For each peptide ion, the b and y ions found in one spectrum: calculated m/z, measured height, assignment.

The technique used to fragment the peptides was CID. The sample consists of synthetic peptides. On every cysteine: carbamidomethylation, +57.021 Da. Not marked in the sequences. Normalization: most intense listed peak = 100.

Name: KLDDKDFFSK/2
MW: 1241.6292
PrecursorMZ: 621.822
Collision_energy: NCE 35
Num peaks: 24
234.14 18 y2
242.19 12 b2
322.16 7 y5++
357.21 26 b3
358.18 8 b6++
381.21 9 y3
386.21 4 y6++
443.72 13 y7++
472.24 82 b4
501.23 13 y8++
505.25 18 b8++
528.28 100 y4
548.77 7 b9++
557.77 84 y9++
600.34 30 b5
643.31 27 y5
715.36 38 b6
771.40 72 y6
862.43 9 b7
886.43 49 y7
1001.46 93 y8
1009.50 41 b8
1096.53 43 b9
1114.54 77 y9

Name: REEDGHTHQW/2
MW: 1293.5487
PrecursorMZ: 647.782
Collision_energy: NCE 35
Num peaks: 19
286.15 2 b2
333.16 3 y2
413.18 2 b7++
415.19 7 b3
470.21 6 y3
481.71 10 b8++
505.21 1 y8++
530.22 40 b4
545.74 100 b9++
569.73 4 y9++
571.26 5 y4
587.24 5 b5
708.32 1 y5
724.30 12 b6
765.34 23 y6
825.35 13 b7
880.37 2 y7
962.41 27 b8
1138.45 1 y9

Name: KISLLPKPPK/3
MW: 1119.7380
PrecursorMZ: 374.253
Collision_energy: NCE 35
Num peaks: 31
121.60 1 b2++
122.59 1 y2++
147.11 10 y1
165.11 1 b3++
171.11 2 y3++
221.65 1 b4++
235.16 1 y4++
242.19 2 b2
244.17 2 y2
278.20 3 b5++
283.69 51 y5++
326.72 1 b6++
329.22 1 b3
340.23 7 y6++
341.22 49 y3
390.77 1 b7++
396.77 4 y7++
439.30 8 b8++
440.29 61 y8++
442.30 48 b4
469.31 7 y4
487.82 30 b9++
496.83 86 y9++
555.39 19 b5
566.37 100 y5
652.44 2 b6
679.45 6 y6
780.53 1 b7
792.53 2 y7
877.59 1 b8
879.57 1 y8

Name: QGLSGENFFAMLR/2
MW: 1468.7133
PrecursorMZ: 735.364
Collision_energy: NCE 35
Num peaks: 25
288.20 35 y2
299.17 24 b3
386.20 7 b4
419.24 62 y3
443.22 4 b5
490.28 95 y4
514.26 1 y8++
572.27 11 b6
586.28 25 y10++
637.35 100 y5
642.82 18 y11++
671.33 37 y12++
686.31 10 b7
784.42 53 y6
833.38 6 b8
898.46 93 y7
980.45 7 b9
1027.50 27 y8
1051.48 9 b10
1084.52 74 y9
1171.56 87 y10
1182.52 8 b11
1284.64 10 y11
1295.61 9 b12
1341.66 5 y12

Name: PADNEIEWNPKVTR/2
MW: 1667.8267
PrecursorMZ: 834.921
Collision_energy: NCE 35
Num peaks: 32
276.17 9 y2
284.12 10 b3
375.24 11 y3
398.17 7 b4
450.76 1 y7++
503.33 3 y4
515.28 1 y8++
527.21 26 b5
571.82 3 y9++
600.38 84 y5
636.34 2 y10++
640.29 15 b6
693.36 30 y11++
697.34 7 b12++
714.43 63 y6
747.86 1 b13++
750.88 38 y12++
769.34 20 b7
786.39 19 y13++
900.51 89 y7
955.42 13 b8
1029.55 100 y8
1069.46 17 b9
1142.63 52 y9
1166.51 2 b10
1271.67 9 y10
1294.61 5 b11
1385.72 6 y11
1393.67 10 b12
1494.72 5 b13
1500.74 2 y12
1571.78 1 y13